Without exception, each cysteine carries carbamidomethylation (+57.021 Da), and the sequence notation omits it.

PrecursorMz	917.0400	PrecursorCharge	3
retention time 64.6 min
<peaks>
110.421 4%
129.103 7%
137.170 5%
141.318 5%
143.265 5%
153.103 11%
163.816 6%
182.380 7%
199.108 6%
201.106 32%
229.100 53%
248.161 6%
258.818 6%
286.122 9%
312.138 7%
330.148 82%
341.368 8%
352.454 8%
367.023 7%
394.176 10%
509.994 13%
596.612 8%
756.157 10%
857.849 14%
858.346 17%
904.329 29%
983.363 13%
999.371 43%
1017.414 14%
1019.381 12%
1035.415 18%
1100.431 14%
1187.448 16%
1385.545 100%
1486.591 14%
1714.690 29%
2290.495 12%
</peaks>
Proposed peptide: TCSGNSNNSIPMTPTSTSSNSDDCSK - probable
Formula: C103H169N33O49S3; Precursor error: +2.6 ppm; Source protein: Transcription factor GATA-6 (GATA6, Q92908); Organism: Homo sapiens
Ions assigned: 129.10 [y1-H2O], 199.11 [int TP], 201.11 [int PM-CO], 229.10 [int PM], 312.14 [int PMT-H2O], 330.15 [int PMT], 394.18 [y3], 857.85 [y16 2+], 858.35 [y16 2+ M+1], 904.33 [b9-H2O], 999.37 [y9], 1017.41 [b10-H2O], 1035.42 [b10], 1187.45 [y11], 1385.55 [y13], 1486.59 [y14], 1714.69 [y16]

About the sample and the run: Species of origin: Homo sapiens. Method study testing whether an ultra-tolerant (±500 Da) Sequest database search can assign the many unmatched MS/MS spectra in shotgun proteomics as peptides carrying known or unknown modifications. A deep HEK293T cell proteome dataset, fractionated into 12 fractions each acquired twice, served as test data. Recorded for this sample: strain: HEK293T; material: cells; method: Q Exactive, data-dependent MS/MS. Enzyme: trypsin. Peptide fragmentation: HCD.